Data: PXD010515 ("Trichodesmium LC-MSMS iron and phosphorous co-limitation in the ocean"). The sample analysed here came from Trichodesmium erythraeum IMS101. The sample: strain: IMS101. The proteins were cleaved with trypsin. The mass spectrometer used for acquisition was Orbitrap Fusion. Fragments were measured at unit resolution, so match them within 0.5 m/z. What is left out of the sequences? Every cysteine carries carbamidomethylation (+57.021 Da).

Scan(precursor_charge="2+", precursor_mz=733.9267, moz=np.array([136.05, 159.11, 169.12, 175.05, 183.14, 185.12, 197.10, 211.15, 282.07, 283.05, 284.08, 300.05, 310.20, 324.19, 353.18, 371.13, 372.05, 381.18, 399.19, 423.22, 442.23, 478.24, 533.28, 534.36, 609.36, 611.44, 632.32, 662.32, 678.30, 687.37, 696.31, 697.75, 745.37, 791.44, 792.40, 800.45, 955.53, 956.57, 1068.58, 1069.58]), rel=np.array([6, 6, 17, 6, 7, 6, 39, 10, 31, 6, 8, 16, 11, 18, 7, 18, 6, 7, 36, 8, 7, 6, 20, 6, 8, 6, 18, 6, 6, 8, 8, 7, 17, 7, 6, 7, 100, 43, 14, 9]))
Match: DSPVIPIIVGESIK (0.99)
Formula: C67H115N15O21
Precursor error: -0.2 ppm
Intensity explained: 63%
Bond coverage: 7 of 13
From protein: 8-amino-7-oxononanoate synthase (Tery_1973, Q113V0)
Protein positions: 472-485
Taxon: Trichodesmium erythraeum
Neutral mass: 1465.839 Da
Assigned peaks: 955.53 = y9, 956.57 = y9 13C, 399.19 = b4, 282.07 = b3-H2O, 533.28 = y5, 632.32 = y6, 371.13 = a4, 745.37 = y7, 300.05 = b3, 1068.58 = y10, 1069.58 = y10 13C, 609.36 = b6, 381.18 = b4-H2O, 175.05 = a2, 534.36 = y5 13C, 478.24 = y9++, 185.12 = b2-H2O